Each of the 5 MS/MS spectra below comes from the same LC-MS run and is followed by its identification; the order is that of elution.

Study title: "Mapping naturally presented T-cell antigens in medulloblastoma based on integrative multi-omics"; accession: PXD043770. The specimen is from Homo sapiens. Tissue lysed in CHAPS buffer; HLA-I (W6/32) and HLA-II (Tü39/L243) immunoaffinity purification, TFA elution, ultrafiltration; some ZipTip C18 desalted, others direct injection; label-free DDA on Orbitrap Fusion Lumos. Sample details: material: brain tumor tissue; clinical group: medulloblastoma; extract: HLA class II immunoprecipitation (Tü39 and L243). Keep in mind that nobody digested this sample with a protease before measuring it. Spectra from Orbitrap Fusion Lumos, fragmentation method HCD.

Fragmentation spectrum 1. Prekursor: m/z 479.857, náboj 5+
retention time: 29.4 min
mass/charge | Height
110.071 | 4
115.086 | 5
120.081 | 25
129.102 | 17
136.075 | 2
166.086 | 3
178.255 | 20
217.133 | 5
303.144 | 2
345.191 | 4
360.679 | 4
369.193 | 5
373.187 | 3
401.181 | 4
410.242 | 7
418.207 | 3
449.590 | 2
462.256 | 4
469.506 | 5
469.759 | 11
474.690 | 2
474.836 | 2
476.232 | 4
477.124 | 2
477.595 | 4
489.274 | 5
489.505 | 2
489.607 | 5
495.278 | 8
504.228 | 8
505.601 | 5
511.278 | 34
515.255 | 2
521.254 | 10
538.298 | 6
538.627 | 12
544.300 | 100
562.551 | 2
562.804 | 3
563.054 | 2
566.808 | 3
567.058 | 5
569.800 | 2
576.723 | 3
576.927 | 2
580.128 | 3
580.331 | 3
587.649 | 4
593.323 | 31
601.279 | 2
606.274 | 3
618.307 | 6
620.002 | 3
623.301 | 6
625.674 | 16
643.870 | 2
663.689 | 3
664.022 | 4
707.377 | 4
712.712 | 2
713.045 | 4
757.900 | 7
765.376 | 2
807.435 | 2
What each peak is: [(544.300, "y13^3"), (511.278, "y12^3"), (593.323, "y14^3"), (120.081, "immonium F"), (625.674, "y15^3"), (521.254, "b4"), (504.228, "b4-NH3"), (757.900, "y12-NH3^2"), (410.242, "y9^3"), (618.307, "b5"), (664.022, "y16^3 isotope"), (707.377, "y11-NH3^2"), (713.045, "y17^3 isotope"), (477.595, "y11^3"), (110.071, "immonium H"), (663.689, "y16^3"), (166.086, "y1"), (712.712, "y17^3"), (601.279, "b5-NH3"), (807.435, "y13-NH3^2"), (765.376, "b6"), (303.144, "y2")]
Peptide call: MKFNPFVTSDRSKNRKRHF
Certainty: high, 99%

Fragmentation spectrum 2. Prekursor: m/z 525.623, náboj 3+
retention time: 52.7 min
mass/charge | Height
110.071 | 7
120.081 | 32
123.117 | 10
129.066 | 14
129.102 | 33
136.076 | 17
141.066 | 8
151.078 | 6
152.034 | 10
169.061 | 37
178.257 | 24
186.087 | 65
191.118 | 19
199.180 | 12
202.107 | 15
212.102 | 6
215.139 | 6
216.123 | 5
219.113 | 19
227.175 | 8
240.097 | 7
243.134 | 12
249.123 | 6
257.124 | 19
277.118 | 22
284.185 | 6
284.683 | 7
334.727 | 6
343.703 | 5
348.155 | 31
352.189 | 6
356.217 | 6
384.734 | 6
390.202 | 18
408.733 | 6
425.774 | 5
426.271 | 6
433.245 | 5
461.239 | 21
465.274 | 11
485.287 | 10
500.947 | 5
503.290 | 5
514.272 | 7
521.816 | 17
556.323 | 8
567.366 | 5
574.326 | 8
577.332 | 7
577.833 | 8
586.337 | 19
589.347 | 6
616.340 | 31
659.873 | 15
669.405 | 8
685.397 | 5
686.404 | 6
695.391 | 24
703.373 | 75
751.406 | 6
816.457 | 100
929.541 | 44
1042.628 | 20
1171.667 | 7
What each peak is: [(816.457, "y7"), (703.373, "y6"), (186.087, "b2"), (929.541, "y8"), (169.061, "b2-NH3"), (120.081, "immonium F"), (348.155, "int. AFE"), (616.340, "y5"), (695.391, "y12^2"), (277.118, "int. FE"), (461.239, "int. AFEL"), (1042.628, "y9"), (191.118, "int. AF-CO"), (219.113, "int. AF"), (586.337, "y10^2"), (257.124, "b3"), (390.202, "int. FEL"), (521.816, "y9^2"), (659.873, "y11^2"), (243.134, "int. EL"), (199.180, "int. LI-CO"), (465.274, "y8^2"), (577.833, "y10-H2O^2 isotope"), (227.175, "int. LI"), (240.097, "b3-NH3"), (1171.667, "y10"), (577.332, "y10-H2O^2"), (408.733, "y7^2"), (215.139, "int. EL-CO"), (249.123, "int. FE-CO"), (356.217, "int. ELI"), (352.189, "y6^2")]
Peptide call: GQAFELILSPRSKE
Certainty: high, 99%

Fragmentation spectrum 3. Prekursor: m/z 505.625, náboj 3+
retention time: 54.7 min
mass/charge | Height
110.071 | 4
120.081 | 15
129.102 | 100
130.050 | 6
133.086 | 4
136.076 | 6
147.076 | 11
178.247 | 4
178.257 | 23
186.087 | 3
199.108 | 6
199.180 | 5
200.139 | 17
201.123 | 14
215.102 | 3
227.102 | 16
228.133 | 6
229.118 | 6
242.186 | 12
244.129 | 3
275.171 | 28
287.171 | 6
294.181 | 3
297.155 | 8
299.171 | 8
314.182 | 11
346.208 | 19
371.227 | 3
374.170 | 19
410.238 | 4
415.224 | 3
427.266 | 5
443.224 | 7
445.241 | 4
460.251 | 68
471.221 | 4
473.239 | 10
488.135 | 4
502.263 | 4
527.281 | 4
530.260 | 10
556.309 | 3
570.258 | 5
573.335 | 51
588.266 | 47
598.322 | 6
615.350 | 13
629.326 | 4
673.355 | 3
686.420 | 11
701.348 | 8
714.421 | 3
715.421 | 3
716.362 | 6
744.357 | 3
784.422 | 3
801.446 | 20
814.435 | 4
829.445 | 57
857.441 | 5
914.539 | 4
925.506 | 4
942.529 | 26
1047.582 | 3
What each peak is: [(460.251, "y4"), (829.445, "b7"), (573.335, "y5"), (588.266, "int. PEFVD"), (275.171, "y2"), (942.529, "b8"), (801.446, "y7"), (374.170, "int. PEF"), (346.208, "y3"), (200.139, "int. AK"), (227.102, "int. PE"), (120.081, "immonium F"), (201.123, "int. DI-CO"), (615.350, "b5"), (242.186, "b2"), (314.182, "int. NAK"), (686.420, "y6"), (147.076, "y1"), (473.239, "int. PEFV"), (299.171, "b5-H2O^2"), (701.348, "int. PEFVDI"), (443.224, "y4-NH3"), (228.133, "int. IN"), (598.322, "b5-NH3"), (287.171, "y5^2"), (130.050, "y1-NH3"), (199.108, "int. PE-CO"), (229.118, "int. DI"), (427.266, "int. INAK"), (925.506, "b8-NH3"), (914.539, "a8"), (502.263, "int. KPEF"), (415.224, "b7^2"), (784.422, "y7-NH3"), (556.309, "y5-NH3"), (1047.582, "y9"), (215.102, "int. VD"), (186.087, "int. NA"), (714.421, "b6")]
Peptide call: LKPEFVDIINAKQ
Certainty: high, 98%

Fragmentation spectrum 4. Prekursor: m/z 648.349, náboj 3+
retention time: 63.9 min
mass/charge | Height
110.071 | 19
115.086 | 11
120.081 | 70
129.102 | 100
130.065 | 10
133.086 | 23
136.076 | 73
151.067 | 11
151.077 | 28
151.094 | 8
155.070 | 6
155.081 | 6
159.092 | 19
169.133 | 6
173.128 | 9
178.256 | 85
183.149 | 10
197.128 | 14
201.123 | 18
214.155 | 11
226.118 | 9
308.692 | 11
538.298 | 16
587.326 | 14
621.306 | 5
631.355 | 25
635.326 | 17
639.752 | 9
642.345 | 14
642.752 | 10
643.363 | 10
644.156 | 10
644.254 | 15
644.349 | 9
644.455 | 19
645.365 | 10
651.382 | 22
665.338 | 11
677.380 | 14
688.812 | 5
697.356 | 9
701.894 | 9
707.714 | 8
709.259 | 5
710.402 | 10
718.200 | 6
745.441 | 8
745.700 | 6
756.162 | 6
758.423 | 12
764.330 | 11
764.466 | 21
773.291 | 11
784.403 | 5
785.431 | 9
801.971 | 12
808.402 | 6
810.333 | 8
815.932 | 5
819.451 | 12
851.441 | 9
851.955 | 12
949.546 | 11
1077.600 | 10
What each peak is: [(136.076, "immonium Y"), (120.081, "immonium F"), (651.382, "y5"), (764.466, "y6"), (538.298, "y4"), (642.345, "precursor-H2O^3"), (758.423, "y12^2"), (214.155, "a2"), (949.546, "y8"), (1077.600, "y9")]
Peptide call: QLGEYKFQNALLVRYT
Certainty: fairly high, 90%

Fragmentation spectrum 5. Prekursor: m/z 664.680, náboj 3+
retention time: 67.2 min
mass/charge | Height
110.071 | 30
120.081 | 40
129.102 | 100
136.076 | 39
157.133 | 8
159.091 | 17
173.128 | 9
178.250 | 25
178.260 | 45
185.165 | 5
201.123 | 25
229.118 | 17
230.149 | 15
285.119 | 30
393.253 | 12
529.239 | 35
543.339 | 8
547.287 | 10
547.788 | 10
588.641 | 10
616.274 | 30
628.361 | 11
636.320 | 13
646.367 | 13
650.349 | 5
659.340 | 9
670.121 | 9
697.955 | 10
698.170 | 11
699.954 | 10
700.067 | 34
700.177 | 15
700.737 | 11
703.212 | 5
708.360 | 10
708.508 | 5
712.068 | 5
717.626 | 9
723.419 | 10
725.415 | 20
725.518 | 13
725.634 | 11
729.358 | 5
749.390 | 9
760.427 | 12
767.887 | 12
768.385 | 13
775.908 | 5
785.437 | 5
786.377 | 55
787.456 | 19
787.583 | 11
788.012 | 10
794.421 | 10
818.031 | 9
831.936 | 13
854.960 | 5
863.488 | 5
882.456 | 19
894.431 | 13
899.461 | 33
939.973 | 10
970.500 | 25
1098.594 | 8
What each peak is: [(786.377, "y7"), (120.081, "immonium F"), (136.076, "immonium Y"), (529.239, "y4"), (899.461, "y8"), (616.274, "y5"), (110.071, "immonium H"), (285.119, "y2"), (201.123, "a2"), (970.500, "y9"), (882.456, "y15^2"), (229.118, "b2"), (159.091, "immonium W"), (230.149, "int. TK"), (831.936, "y14^2"), (894.431, "b7"), (768.385, "y13^2 isotope"), (767.887, "y13^2"), (939.973, "y16^2"), (708.360, "b6"), (588.641, "y15^3"), (547.788, "b9^2 isotope"), (547.287, "b9^2"), (1098.594, "y10"), (729.358, "y6")]
Peptide call: IDTKSYWKALGISPFHE
Certainty: high, 99%